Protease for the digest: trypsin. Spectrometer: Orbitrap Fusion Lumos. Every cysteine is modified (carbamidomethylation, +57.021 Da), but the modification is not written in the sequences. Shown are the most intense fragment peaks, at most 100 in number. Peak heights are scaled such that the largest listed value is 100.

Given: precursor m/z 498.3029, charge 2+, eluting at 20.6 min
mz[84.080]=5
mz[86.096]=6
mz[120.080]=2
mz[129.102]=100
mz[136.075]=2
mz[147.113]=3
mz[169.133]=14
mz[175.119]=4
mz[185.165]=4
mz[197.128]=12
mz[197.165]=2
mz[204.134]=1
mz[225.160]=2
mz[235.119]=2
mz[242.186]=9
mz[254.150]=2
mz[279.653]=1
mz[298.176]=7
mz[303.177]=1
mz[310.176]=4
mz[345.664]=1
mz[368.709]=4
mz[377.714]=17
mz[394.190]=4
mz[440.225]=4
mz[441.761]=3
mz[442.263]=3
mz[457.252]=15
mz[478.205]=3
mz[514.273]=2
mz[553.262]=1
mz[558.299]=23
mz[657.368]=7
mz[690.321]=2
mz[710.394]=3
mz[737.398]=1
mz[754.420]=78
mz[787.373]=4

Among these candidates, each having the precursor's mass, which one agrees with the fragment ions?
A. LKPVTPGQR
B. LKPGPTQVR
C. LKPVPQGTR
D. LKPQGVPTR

Best fit: A
Count of matched b and y ions: 10 for A, 6 for B, 8 for C and 6 for D.

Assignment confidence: high, 99%
Matched peaks:
imm. K-NH3 84.08
imm. L/I 86.10
internal PV-CO 169.13
y1 175.12
internal PV 197.13
b2-NH3 225.16
b2 242.19
y5^2 279.65
internal PVT 298.18
y2 303.18
y7-H2O^2 368.71
y7^2 377.71
y4-NH3 440.23
y8^2 441.76
y4 457.25
y5 558.30
y6 657.37
y7-NH3 737.40
y7 754.42